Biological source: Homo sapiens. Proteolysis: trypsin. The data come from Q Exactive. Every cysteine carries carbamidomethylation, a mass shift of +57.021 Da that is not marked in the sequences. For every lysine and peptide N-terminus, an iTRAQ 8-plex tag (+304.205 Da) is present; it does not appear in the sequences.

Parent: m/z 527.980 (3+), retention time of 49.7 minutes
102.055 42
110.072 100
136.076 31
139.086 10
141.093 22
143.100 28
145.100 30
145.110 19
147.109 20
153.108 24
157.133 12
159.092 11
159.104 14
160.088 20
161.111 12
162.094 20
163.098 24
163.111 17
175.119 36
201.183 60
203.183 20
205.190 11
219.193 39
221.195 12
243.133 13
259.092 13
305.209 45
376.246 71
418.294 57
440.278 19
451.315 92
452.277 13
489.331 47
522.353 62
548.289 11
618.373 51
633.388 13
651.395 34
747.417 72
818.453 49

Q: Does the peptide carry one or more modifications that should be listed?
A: Negative.

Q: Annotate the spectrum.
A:
m/z 451.315: y1
m/z 747.417: b4
m/z 376.246: b1
m/z 522.353: y2
m/z 618.373: b3
m/z 818.453: b5
m/z 489.331: b2
m/z 305.209: intact tag
m/z 102.055: imm(E)
m/z 651.395: y3
m/z 633.388: y3-H2O

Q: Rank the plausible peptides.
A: ALEEALEAK (prob. 0.99)